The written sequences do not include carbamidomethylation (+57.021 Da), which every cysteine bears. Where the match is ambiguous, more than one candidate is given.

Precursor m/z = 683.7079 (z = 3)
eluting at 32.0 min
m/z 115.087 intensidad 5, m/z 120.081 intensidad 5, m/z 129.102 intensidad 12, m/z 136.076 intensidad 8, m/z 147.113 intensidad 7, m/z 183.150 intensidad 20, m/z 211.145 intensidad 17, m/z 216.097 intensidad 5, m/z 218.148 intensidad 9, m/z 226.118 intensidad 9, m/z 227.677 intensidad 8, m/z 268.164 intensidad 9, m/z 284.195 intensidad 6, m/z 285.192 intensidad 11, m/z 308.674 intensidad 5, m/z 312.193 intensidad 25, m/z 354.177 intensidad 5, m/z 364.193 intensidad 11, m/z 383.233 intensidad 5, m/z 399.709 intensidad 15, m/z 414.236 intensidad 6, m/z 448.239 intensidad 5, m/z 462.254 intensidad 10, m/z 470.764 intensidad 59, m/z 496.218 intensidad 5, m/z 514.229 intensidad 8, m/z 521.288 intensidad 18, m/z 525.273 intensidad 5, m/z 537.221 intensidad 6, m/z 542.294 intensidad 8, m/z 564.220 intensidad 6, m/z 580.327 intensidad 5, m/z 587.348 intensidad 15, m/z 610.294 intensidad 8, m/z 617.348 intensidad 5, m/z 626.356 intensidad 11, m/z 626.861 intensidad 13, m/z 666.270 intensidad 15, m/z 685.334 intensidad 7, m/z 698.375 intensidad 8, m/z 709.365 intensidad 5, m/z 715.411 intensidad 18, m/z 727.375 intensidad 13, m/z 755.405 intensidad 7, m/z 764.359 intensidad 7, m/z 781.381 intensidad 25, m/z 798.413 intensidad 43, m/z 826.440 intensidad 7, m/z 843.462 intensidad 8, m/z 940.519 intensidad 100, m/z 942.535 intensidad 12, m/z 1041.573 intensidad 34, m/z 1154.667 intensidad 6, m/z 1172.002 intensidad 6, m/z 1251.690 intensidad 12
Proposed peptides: {"[Carbamyl]-LKEQGQAPITPQQGQALAK": "75%", "LK[Carbamyl]EQGQAPITPQQGQALAK": "10%"}
Organism: Homo sapiens
Fragment assignments, taking the likeliest candidate: 147.113 is y1; 218.148 is y2; 587.348 is y6; 715.411 is y7; 843.462 is y8; 940.519 is y9; 470.764 is y9++; 1041.573 is y10; 521.288 is y10++; 1154.667 is y11; 1251.690 is y12; 626.356 is y12++; 285.192 is b2; 414.236 is b3; 542.294 is b4; 727.375 is b6; 364.193 is b6++; 798.413 is b7; 399.709 is b7++; 448.239 is b8++; 698.375 is y7-NH3; 826.440 is y8-NH3; 462.254 is y9-NH3++; 617.348 is y12-H2O++; 268.164 is b2-NH3; 525.273 is b4-NH3; 709.365 is b6-H2O; 781.381 is b7-NH3; 129.102 is a1; 183.150 is internal PI-CO; 211.145 is internal PI; 226.118 is internal PQ; 312.193 is internal PIT; 354.177 is internal PQQ; 610.294 is internal PQQGQA; 626.861 is y12++ isotope

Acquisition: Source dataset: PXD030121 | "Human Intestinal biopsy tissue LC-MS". The sample analysed here came from Homo sapiens. Sample conditions: material: colon biopsy tissue; clinical group: severe ulcerative colitis; treatment: none (no infliximab history). The proteins underwent trypsin digestion. Fragment spectra were generated by HCD and measured on Orbitrap Exploris 480.